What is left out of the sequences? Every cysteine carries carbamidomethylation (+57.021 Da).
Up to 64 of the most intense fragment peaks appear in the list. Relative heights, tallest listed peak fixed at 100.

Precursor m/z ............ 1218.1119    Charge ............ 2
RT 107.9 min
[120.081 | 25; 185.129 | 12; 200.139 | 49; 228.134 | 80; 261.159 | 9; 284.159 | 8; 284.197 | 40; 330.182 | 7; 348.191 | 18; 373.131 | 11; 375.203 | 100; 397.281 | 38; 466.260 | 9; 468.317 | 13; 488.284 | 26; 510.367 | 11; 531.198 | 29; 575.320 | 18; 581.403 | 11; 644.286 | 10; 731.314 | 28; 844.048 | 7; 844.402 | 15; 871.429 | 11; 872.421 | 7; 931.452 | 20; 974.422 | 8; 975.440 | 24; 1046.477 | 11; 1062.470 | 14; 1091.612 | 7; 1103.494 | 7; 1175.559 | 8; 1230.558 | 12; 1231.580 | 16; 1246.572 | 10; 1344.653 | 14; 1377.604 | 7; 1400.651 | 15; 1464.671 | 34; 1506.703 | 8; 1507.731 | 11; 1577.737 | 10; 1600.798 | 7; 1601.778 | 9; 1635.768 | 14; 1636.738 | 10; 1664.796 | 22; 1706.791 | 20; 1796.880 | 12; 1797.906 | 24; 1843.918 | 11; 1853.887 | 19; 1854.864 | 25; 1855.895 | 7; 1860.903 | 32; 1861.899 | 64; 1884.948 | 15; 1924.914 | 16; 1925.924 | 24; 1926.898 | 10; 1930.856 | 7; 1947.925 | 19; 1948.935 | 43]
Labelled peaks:
F immonium 120.081
AL internal 185.129
a2 200.139
b2 228.134
IF internal 261.159
SPV internal 284.159
FIS-H2O internal 330.182
FIS internal 348.191
y3 373.131
b3 375.203
b4 488.284
y5 531.198
b5 575.320
y6 644.286
y7 731.314
y8 844.402
y10 1062.470
y11 1175.559
y12 1246.572
y14 1464.671
y15 1577.737
y16 1664.796
y18 1860.903
y18 iso1 1861.899
y19 1947.925
y19 iso1 1948.935
Sequence: NIFISPVSISMALAM(ox)LSLGTCGH
ID confidence: 0.75
Other candidates: NIFISPVSISM(ox)ALAMLSLGTCGH - 0.25
The doubt is over which residue is modified.
Organism: Homo sapiens

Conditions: Sample: Homo sapiens. Fragmentation | HCD.